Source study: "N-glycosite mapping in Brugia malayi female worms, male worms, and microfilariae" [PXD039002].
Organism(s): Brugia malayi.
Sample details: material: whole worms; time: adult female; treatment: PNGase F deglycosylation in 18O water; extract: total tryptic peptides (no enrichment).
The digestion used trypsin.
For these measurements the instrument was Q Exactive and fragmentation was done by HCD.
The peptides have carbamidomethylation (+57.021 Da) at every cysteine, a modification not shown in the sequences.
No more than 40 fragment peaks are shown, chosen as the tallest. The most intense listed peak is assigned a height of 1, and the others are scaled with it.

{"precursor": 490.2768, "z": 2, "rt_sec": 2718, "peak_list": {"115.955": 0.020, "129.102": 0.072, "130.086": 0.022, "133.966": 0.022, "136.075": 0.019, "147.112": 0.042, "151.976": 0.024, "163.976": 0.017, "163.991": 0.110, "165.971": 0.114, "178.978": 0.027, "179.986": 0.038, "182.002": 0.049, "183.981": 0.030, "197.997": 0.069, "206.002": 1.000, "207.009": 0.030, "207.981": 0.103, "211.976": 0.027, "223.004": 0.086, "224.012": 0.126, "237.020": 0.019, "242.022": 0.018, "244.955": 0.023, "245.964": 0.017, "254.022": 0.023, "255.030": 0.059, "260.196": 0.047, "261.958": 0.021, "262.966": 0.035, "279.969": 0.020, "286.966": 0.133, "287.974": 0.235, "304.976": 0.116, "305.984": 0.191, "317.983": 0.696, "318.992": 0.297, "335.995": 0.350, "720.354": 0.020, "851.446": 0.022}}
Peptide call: KYELADLK
Chance of being right: 90%
Mods: none
Bonds covered: 3 of 7
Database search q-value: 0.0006
Protein's organism: Brugia malayi
Precursor neutral mass: 978.539 Da
Peak labels: 147.112 y1, 260.196 y2, 851.446 y7, 720.354 b6, 129.102 y1-H2O, 130.086 y1-NH3, 136.075 immonium Y